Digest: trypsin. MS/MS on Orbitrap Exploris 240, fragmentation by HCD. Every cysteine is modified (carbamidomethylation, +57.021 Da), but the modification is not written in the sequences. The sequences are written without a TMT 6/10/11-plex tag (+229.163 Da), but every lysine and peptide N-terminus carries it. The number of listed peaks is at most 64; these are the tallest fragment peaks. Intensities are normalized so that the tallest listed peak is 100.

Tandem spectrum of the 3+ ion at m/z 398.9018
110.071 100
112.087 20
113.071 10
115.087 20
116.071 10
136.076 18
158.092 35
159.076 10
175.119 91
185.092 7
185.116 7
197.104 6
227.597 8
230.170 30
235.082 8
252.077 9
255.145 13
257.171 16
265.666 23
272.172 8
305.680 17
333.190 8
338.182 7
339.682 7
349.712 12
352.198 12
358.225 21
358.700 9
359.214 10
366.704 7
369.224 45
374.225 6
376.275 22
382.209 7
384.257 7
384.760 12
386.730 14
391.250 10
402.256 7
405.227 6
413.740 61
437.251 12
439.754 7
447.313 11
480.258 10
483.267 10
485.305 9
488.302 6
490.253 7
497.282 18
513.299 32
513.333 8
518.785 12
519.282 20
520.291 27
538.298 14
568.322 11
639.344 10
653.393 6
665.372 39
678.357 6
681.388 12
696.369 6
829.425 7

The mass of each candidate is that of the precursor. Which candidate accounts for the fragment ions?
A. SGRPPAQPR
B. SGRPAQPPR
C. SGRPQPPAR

Answer: B

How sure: very strong, 99%
Interpreted peaks:
175.119: y1
413.740: b6²⁺
369.224: y3
665.372: y6
158.092: y1-NH3
513.299: b3-NH3
230.170: tag ion
265.666: b3²⁺
112.087: R-NH3 immonium
497.282: y4
305.680: b4-NH3²⁺
255.145: y2-NH3
681.388: b5-NH3
352.198: y3-NH3
349.712: b5²⁺
568.322: y5
480.258: y4-NH3
272.172: y2
333.190: y6²⁺
185.116: y3²⁺
439.754: y8²⁺
405.227: b6-NH3²⁺
374.225: b2